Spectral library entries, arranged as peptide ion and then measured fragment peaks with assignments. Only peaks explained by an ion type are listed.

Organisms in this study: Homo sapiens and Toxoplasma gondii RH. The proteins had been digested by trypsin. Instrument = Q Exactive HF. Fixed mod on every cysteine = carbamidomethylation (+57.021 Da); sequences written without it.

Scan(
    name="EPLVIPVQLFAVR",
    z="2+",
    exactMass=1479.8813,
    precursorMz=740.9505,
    peak_list=[(120.081, 1.4, "imm(F)"), (175.120, 1.2, "y1"), (211.145, 1.2, "internal PL"), (325.188, 1.0, "internal PVQ"), (421.246, 3.4, "b4-H2O"), (439.255, 1.4, "b4"), (465.286, 1.3, "y8^2"), (733.431, 3.1, "y6"), (832.503, 2.3, "y7"), (929.559, 100.0, "y8"), (1042.646, 33.8, "y9"), (1141.715, 6.8, "y10")]
)
Chance of being right: 99%

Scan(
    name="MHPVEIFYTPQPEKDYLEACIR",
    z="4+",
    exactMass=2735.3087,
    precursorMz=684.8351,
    peak_list=[(120.081, 4.2, "imm(F)"), (136.076, 4.5, "imm(Y)"), (169.134, 1.0, "internal PV-CO"), (175.119, 2.7, "y1"), (197.129, 1.0, "internal PV"), (198.124, 1.2, "internal PQ-CO"), (226.119, 5.2, "internal PQ"), (269.107, 6.5, "b2"), (288.203, 1.1, "y2"), (323.174, 3.5, "internal PQP"), (326.173, 5.3, "internal PVE"), (355.200, 2.0, "internal PEK"), (439.258, 4.3, "internal PVEI"), (448.234, 1.9, "y3"), (465.232, 1.6, "b4"), (470.225, 4.0, "internal PEKD"), (519.272, 13.8, "y4"), (540.268, 1.4, "y13^3"), (584.295, 8.5, "y9^2"), (586.323, 3.6, "internal PVEIF"), (594.271, 11.9, "b5"), (628.313, 3.4, "y15^3"), (648.314, 26.8, "y5"), (677.327, 2.7, "y16^3"), (697.344, 56.2, "y11^2"), (707.357, 24.8, "b6"), (752.864, 24.9, "y12-NH3^2"), (761.399, 23.2, "y6"), (809.903, 22.0, "y13^2"), (854.424, 35.0, "b7"), (924.462, 32.9, "y7"), (933.447, 4.6, "y15-NH3^2"), (1017.482, 15.9, "b8"), (1039.491, 39.7, "y8"), (1118.545, 9.0, "b9"), (1167.586, 25.8, "y9"), (1393.683, 100.0, "y11")]
)
Chance of being right: 99%

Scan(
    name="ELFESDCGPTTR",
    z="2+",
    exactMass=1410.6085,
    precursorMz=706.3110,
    peak_list=[(120.081, 5.8, "imm(F)"), (175.120, 3.9, "y1"), (215.139, 8.8, "a2"), (225.123, 1.7, "b2-H2O"), (243.134, 4.9, "b2"), (249.124, 3.3, "internal FE-CO"), (276.167, 1.8, "y2"), (277.119, 4.6, "internal FE"), (364.152, 1.2, "internal FES"), (457.239, 1.7, "y4-NH3"), (474.270, 5.8, "y4"), (501.232, 1.4, "b4-H2O"), (514.260, 1.9, "y5-NH3"), (531.291, 14.3, "y5"), (691.320, 42.8, "y6"), (806.346, 24.7, "y7"), (893.380, 100.0, "y8"), (1004.414, 19.7, "y9-H2O"), (1022.422, 66.9, "y9"), (1169.492, 70.7, "y10")]
)
Chance of being right: 99%

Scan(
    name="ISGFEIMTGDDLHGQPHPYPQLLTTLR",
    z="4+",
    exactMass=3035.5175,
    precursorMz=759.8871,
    peak_list=[(110.072, 1.6, "imm(H)"), (120.081, 6.3, "imm(F)"), (136.076, 4.2, "imm(Y)"), (173.129, 2.9, "a2"), (175.120, 2.4, "y1"), (177.102, 1.5, "internal GF-CO"), (197.129, 1.6, "internal LT-H2O"), (201.124, 2.8, "b2"), (205.098, 2.3, "internal GF"), (215.139, 1.8, "internal LT"), (223.156, 1.5, "internal LH-CO"), (240.135, 2.2, "b3-H2O"), (243.135, 1.6, "internal EI"), (251.150, 1.7, "internal LH"), (258.146, 2.0, "b3"), (277.118, 3.0, "internal FE"), (292.129, 2.3, "internal SGF"), (334.139, 1.9, "internal GFE"), (421.172, 7.2, "internal SGFE"), (471.293, 6.4, "y8^2"), (516.240, 5.8, "b5-H2O"), (534.254, 3.6, "b5"), (810.932, 11.9, "y14^2"), (841.394, 18.7, "b16-NH3^2"), (879.466, 31.2, "y15^2"), (941.582, 74.5, "y8"), (993.523, 28.4, "y17^2"), (1079.557, 53.4, "y19^2"), (1130.076, 77.9, "y20^2"), (1195.599, 48.2, "y21^2"), (1201.698, 100.0, "y10"), (1435.804, 64.6, "y12")]
)
Chance of being right: 99%

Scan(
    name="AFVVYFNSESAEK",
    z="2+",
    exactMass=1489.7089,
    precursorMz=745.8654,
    peak_list=[(120.081, 5.4, "imm(F)"), (129.103, 5.0, "y1-H2O"), (136.076, 4.6, "imm(Y)"), (147.113, 3.2, "y1"), (191.118, 8.0, "a2"), (219.114, 14.7, "b2"), (300.172, 6.7, "b3-H2O"), (318.182, 12.2, "b3"), (425.184, 1.9, "internal YFN"), (434.228, 9.9, "y4"), (563.266, 5.6, "y5"), (650.299, 9.5, "y6"), (764.345, 25.3, "y7"), (911.413, 51.5, "y8"), (1074.485, 100.0, "y9"), (1173.547, 59.7, "y10"), (1272.626, 22.4, "y11")]
)
Chance of being right: 99%